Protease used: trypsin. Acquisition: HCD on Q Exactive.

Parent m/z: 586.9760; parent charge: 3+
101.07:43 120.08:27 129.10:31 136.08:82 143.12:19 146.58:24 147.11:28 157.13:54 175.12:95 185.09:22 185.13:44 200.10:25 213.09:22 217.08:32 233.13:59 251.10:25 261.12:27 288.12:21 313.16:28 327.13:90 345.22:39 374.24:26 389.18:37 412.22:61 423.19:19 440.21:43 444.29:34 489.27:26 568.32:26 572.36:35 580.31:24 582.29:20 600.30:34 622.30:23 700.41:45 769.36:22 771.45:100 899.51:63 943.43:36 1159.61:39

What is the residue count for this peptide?
It contains 16 residues.

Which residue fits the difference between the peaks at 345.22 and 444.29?
Here the gap is 99.07, a match for valine (V) with its residue mass of 99.07.

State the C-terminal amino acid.
R, that is, arginine.

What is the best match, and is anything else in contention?
IASEAQPYQAQQVGIR
Posterior probability: 0.99

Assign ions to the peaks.
771.45 y7
175.12 y1
136.08 imm(Y)
899.51 y8
233.13 PY-CO internal
157.13 a2
700.41 y6
185.13 b2
101.07 imm(Q)
345.22 y3
1159.61 y10
389.18 QPY internal
572.36 y5
600.30 b6
444.29 y4
217.08 SE internal
261.12 PY internal
200.10 AQ internal
580.31 y10 2+
288.12 ASE internal
582.29 b6-H2O